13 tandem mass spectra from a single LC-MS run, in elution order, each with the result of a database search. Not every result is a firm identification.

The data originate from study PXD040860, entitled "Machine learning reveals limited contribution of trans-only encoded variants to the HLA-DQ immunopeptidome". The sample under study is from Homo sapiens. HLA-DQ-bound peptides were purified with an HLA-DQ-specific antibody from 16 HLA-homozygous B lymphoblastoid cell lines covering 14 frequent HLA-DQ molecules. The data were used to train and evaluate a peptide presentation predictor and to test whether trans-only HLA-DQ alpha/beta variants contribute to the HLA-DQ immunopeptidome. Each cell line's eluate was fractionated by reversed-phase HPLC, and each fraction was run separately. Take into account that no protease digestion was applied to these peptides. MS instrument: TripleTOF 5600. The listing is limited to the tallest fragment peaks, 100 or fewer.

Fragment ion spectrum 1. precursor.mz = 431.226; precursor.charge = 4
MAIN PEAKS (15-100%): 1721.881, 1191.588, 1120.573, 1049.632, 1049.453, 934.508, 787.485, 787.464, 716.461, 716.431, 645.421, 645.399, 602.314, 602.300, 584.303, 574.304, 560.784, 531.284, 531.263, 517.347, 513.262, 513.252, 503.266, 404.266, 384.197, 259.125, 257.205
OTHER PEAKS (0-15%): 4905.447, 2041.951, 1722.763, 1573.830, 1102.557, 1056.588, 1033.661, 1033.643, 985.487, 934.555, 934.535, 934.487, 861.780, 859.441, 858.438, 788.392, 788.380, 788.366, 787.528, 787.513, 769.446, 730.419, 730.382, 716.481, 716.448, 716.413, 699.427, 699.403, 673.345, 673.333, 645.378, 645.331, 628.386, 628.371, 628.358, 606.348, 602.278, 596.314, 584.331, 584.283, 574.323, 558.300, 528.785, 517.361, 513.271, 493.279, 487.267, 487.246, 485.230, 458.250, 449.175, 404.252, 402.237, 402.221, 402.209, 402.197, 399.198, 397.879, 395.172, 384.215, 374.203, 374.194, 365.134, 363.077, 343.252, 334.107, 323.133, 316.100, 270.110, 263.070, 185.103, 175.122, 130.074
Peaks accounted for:
175.12  y1+
334.11  int. ADM[+15.9949]
374.19  y10+++
397.88  y11+++
402.22  a3+
404.27  y3+
503.27  a4+
513.25  b4-H2O+
517.35  y4+
528.79  y10-CH4SO++
531.26  b4+
560.78  y10++
574.30  a5+
584.30  b5-H2O+
596.31  y11++
602.30  b5+
628.37  y5-NH3+
645.40  y5+
673.35  b6+
699.40  y6-NH3+
716.45  y6+
769.45  y7-H2O+
787.49  y7+
788.37  b7+
934.51  y8+
1056.59  y10-CH4SO+
1102.56  y10-H2O+
1120.57  y10+
1191.59  y11+
1721.88  p+
Possible identities:
#1 RSWTAADM[+15.9949]AAQITKR	confident
Molecular formula: C72H120N24O23S

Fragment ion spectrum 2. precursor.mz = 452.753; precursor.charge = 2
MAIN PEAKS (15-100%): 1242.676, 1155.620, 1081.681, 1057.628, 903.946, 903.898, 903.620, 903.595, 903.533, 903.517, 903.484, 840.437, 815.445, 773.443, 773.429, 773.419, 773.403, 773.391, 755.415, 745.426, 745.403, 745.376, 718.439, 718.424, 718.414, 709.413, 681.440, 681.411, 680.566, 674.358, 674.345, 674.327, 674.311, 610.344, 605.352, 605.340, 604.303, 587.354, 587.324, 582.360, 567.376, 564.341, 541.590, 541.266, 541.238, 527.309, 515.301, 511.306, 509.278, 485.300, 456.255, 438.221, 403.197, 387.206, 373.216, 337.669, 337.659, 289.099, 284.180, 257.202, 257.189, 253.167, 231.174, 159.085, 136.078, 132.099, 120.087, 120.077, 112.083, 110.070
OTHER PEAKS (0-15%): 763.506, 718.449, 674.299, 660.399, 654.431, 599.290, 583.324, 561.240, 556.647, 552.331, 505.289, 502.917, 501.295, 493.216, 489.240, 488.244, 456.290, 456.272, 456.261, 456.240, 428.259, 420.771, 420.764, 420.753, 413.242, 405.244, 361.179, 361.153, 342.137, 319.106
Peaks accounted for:
132.10  y1+
231.17  y2+
337.67  b6++
387.21  b7++
420.75  p-CH4SO++
428.26  a4+
456.26  b4+
509.28  b5-H2O+
527.31  b5+
605.34  y5+
654.43  y6-CH4SO+
674.33  b6+
718.42  y6+
745.40  a7+
755.42  b7-H2O+
773.40  b7+
Possible identities:
#1 GELRAM[+15.9949]VL	probable
Molecular formula: C38H69N11O12S

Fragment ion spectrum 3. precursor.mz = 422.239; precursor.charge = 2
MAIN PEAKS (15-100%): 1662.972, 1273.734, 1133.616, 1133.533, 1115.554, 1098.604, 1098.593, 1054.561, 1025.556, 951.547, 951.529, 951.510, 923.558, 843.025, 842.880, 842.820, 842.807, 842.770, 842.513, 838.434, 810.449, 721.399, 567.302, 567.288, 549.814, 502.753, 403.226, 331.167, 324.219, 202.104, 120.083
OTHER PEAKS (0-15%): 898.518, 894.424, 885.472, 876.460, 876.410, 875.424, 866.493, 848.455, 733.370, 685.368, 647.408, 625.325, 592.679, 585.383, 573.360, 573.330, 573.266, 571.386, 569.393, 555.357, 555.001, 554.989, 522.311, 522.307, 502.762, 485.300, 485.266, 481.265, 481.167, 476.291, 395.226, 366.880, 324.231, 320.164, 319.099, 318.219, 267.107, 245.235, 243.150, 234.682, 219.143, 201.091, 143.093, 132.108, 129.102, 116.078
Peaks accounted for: no assignments
Possible identities: unassigned

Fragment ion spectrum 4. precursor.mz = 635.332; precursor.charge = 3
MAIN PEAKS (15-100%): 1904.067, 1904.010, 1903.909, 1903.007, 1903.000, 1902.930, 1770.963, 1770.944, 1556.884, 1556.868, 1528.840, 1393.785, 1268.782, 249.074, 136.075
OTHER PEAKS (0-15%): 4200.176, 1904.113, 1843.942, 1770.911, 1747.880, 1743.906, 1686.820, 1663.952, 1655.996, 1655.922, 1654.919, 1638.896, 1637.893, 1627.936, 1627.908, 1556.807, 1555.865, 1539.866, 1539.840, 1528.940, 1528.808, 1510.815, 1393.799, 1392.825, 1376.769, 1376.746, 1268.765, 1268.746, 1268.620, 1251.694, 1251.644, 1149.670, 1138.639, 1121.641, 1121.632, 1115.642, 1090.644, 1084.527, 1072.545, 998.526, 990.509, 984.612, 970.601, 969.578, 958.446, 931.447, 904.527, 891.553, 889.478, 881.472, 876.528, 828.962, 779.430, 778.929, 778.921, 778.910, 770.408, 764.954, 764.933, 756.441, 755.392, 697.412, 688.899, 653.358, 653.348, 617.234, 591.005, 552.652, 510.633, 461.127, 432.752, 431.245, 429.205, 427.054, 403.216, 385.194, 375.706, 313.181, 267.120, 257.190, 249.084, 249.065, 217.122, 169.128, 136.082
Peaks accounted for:
136.08  immonium Y
249.07  y2+
375.71  b7++
653.35  b6+
688.90  b13-NH3++
697.41  b13++
770.41  b14-NH3++
778.93  b14++
779.43  b14++ iso1
889.48  b8-NH3+
1251.64  y11+
1376.75  b13-NH3+
1393.79  b13+
1528.84  a14+
1539.84  b14-NH3+
1556.87  b14+
1627.94  a15+
1637.89  b15-H2O+
1638.90  b15-NH3+
1655.92  b15+
1747.88  y16+
1770.94  b16+
1904.01  p+
Possible identities:
#1 RPGRGEPRFIAVGYVDD	probable
Molecular formula: C84H130N26O25

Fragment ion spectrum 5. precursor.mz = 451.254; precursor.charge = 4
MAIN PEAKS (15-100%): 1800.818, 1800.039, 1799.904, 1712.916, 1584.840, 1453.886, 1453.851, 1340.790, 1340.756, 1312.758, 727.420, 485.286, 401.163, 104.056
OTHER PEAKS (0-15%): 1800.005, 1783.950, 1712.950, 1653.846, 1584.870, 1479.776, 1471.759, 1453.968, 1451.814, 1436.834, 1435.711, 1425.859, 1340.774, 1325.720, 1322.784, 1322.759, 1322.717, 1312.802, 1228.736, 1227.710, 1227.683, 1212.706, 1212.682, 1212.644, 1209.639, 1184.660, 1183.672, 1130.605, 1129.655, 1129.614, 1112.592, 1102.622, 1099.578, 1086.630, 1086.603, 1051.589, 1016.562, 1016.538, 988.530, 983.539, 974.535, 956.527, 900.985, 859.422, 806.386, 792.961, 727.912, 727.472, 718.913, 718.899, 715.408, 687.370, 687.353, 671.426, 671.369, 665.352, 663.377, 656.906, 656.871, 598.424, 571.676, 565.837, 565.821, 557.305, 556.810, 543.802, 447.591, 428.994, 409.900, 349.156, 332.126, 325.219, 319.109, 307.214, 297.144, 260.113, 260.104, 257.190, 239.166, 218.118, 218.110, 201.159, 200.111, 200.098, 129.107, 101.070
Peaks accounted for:
101.07  immonium Q
218.11  y2+
307.21  b3-H2O+
325.22  b3+
332.13  y3-NH3+
349.16  y3+
409.90  b11+++
447.59  b12+++
485.29  b13+++
556.81  b10-H2O++
557.31  b10-NH3++
565.82  b10++
671.37  b6+
687.35  y12-NH3++
718.91  b13-NH3++
727.42  b13++
727.91  b13++ iso1
792.96  b14++
1102.62  a10+
1112.59  b10-H2O+
1130.61  b10+
1209.64  b11-H2O+
1227.68  b11+
1312.76  a12+
1322.76  b12-H2O+
1340.76  b12+
1425.86  a13+
1436.83  b13-NH3+
1453.85  b13+
1584.87  b14+
1712.95  b15+
Possible identities:
#1 KPVSKMRMATPLLMQA	confident
Molecular formula: C78H140N22O20S3

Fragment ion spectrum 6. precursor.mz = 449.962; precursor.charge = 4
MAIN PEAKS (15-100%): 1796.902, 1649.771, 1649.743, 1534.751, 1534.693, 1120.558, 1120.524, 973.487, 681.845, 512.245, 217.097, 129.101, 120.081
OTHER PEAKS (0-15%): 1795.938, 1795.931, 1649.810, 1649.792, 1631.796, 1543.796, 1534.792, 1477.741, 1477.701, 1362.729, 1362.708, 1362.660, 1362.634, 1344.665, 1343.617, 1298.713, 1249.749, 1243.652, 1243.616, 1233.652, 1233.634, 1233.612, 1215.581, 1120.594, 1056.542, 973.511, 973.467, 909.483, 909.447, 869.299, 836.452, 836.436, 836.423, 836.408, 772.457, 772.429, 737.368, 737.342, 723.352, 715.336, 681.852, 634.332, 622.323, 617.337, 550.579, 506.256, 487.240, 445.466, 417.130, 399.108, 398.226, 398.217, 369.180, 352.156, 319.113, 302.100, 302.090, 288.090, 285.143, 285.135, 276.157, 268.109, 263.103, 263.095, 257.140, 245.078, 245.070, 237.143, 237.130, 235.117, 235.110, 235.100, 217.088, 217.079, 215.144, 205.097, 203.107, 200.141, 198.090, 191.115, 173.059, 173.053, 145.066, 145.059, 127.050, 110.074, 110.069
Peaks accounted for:
110.07  immonium H
120.08  immonium F
145.06  int. DG-CO
173.05  int. DG
200.14  int. AK
217.08  int. DE-CO
235.11  a2+
245.08  int. DE
257.14  int. FH-CO
263.10  b2+
276.16  y2+
285.14  int. FH
302.10  int. GDE
352.16  int. HVD
369.18  y6++
398.22  int. IFH
417.13  b4-H2O+
445.47  p-H2O++++
487.24  y8++
512.25  y13+++
550.58  b14+++
617.34  y10++
622.32  y5+
681.85  y11++
737.34  y6+
772.43  y7-CH4SO+
836.42  y7+
909.48  y8-CH4SO+
973.49  y8+
1056.54  y9-CH4SO+
1120.56  y9+
1233.63  y10+
1344.67  y11-H2O+
1362.66  y11+
1477.70  y12+
1534.69  y13+
1631.80  b14-H2O+
1649.74  y14+
1649.77  b14+
Possible identities:
#1 FDGDEIFHVDM[+15.9949]AKKE	confident
Molecular formula: C79H117N19O27S

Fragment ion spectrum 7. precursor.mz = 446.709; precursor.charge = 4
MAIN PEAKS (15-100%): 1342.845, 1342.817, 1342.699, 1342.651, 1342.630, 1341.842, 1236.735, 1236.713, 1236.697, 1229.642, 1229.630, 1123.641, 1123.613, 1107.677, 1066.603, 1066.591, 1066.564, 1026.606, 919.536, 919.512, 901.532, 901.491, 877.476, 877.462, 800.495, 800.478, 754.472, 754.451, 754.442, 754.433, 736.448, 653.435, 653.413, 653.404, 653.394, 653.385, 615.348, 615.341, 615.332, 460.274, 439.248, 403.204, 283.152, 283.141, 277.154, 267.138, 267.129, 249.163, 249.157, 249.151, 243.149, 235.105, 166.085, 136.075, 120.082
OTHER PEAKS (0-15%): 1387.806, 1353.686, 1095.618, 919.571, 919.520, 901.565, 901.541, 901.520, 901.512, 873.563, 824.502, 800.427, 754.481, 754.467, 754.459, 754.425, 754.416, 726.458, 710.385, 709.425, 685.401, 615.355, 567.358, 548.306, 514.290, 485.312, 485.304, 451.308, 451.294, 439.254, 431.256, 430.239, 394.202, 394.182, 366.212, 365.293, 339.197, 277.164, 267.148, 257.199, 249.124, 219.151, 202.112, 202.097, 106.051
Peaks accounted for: no assignments
Possible identities: no confident match

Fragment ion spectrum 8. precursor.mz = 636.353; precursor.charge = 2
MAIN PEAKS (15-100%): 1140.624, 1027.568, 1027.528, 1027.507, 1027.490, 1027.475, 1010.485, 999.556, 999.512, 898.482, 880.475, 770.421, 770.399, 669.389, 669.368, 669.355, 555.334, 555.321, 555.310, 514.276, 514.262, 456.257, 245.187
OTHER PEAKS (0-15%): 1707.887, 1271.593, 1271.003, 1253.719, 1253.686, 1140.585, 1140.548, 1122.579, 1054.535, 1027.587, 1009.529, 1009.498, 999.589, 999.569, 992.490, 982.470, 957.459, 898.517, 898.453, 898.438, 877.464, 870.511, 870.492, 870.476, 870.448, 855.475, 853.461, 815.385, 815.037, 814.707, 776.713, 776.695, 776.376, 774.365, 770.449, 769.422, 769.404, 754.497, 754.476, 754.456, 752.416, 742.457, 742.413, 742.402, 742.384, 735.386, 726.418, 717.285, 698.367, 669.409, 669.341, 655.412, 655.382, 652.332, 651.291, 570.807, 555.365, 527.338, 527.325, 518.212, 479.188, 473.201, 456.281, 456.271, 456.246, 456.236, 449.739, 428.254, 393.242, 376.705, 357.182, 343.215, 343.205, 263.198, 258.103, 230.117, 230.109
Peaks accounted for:
245.19  y2+
357.18  b3+
376.71  b7-H2O++
449.74  b8++
456.26  b4+
473.20  int. NTQE
514.26  b9++
527.33  a5+
555.32  b5+
570.81  b10++
652.33  b6-NH3+
669.37  b6+
742.41  a7+
752.42  b7-H2O+
770.42  b7+
870.48  a8+
880.48  b8-H2O+
898.48  b8+
999.51  a9+
1009.50  b9-H2O+
1010.49  b9-NH3+
1027.51  b9+
1122.58  b10-H2O+
1140.59  b10+
Possible identities:
#1 REAVVNTQELL	confident
Molecular formula: C54H94N16O19

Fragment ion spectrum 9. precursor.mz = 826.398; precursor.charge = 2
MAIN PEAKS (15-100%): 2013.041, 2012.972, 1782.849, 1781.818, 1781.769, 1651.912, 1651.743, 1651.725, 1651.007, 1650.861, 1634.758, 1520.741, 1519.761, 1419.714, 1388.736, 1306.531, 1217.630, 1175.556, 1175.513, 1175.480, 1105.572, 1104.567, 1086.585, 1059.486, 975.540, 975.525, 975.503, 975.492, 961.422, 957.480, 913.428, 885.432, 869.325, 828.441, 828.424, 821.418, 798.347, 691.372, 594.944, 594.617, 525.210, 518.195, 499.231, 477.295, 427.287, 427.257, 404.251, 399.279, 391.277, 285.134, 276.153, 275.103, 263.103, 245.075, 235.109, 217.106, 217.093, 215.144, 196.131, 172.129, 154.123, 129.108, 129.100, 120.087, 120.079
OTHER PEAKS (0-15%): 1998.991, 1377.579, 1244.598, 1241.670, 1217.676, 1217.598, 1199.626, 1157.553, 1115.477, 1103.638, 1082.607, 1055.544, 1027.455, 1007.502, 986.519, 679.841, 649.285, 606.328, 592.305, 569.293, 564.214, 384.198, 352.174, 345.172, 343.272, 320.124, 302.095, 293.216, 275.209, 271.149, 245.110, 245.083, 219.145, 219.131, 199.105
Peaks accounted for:
120.08  immonium F
129.10  y1-H2O+
235.11  a2+
245.08  b2-H2O+
263.10  b2+
275.21  y2+
320.12  b3+
477.30  y4+
564.21  b5+
592.31  y5+
691.37  y6+
828.44  y7+
957.48  y8-H2O+
961.42  b8+
975.50  y8+
1175.51  b10+
1199.63  y10-H2O+
1217.63  y10+
1306.53  b11+
1377.58  b12+
Possible identities:
#1 FDGDEIFHVDMAKK	confident
Molecular formula: C74H110N18O23S

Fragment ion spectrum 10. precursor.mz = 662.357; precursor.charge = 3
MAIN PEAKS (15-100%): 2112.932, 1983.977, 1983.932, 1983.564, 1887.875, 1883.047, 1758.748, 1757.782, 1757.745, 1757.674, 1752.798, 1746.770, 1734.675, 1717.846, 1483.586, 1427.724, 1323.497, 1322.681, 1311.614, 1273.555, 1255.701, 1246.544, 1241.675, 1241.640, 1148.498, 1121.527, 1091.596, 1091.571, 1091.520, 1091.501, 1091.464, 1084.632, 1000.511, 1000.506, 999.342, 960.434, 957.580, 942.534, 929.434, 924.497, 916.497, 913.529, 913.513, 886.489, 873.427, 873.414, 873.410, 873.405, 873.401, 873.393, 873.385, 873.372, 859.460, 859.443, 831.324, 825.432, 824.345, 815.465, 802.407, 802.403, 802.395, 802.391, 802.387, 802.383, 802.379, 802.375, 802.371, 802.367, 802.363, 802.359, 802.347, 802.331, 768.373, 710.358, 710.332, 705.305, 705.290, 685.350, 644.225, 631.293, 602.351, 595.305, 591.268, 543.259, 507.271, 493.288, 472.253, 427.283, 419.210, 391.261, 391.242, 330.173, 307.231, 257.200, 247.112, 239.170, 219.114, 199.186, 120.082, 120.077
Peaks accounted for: no assignments
Possible identities: unknown

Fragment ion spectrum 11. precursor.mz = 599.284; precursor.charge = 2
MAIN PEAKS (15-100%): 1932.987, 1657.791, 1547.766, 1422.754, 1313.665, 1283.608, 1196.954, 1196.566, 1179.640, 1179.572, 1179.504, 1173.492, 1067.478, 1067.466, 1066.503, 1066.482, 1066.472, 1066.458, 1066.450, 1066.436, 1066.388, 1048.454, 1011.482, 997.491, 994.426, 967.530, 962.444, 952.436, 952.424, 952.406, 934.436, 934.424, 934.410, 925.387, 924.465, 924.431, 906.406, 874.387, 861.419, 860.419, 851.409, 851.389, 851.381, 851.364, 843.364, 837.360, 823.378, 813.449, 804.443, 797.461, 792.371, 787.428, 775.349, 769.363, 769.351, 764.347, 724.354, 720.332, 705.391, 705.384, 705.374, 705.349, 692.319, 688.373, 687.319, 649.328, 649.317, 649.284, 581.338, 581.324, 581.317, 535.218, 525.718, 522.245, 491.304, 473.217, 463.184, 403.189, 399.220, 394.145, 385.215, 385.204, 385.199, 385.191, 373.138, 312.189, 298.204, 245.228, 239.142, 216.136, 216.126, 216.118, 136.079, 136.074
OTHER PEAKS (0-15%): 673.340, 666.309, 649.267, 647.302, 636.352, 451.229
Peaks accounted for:
136.07  immonium Y
649.28  b5+
705.37  y6+
720.33  b6+
787.43  y7-NH3+
804.44  y7+
823.38  a7+
851.36  b7+
924.43  a8+
934.41  b8-H2O+
952.42  b8+
967.53  y8+
1048.45  b9-H2O+
1066.46  b9+
Possible identities:
#1 DDYVRAMTNL	probable
Molecular formula: C50H80N14O18S

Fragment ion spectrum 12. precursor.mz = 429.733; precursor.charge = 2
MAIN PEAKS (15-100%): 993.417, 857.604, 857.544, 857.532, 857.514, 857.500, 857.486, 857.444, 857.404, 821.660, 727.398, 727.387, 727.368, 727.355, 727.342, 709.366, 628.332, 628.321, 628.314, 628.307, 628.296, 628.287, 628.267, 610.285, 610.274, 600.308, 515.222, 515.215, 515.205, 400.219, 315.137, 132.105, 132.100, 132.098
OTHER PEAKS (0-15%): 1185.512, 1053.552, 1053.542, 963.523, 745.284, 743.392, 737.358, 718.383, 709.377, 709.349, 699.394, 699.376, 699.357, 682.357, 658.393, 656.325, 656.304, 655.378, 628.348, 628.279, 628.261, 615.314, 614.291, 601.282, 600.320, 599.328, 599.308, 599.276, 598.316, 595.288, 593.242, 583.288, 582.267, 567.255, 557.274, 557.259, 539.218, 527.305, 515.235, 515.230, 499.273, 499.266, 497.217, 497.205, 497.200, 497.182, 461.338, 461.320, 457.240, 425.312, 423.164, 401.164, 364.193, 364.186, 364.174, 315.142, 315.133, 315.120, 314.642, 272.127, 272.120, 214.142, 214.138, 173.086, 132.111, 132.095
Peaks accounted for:
132.10  y1+
173.09  a2+
272.13  b3+
497.20  b6-H2O+
515.21  b6+
600.31  a7+
610.29  b7-H2O+
628.30  b7+
658.39  y7+
699.38  a8+
709.35  b8-H2O+
727.37  b8+
Possible identities:
#1 AEAGADLVL	likely

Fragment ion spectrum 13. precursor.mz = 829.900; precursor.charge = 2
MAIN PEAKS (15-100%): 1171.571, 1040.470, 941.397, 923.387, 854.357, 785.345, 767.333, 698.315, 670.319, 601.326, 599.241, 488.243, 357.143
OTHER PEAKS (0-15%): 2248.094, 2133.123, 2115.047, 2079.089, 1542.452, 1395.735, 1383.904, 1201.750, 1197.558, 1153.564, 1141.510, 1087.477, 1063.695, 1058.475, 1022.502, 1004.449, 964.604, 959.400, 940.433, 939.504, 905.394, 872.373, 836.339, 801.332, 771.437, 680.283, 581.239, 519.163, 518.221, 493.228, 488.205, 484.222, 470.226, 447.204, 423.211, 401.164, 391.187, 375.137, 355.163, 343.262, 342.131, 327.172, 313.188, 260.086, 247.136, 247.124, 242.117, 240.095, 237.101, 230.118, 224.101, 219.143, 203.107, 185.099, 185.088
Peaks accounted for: no assignments
Possible identities: no peptide assigned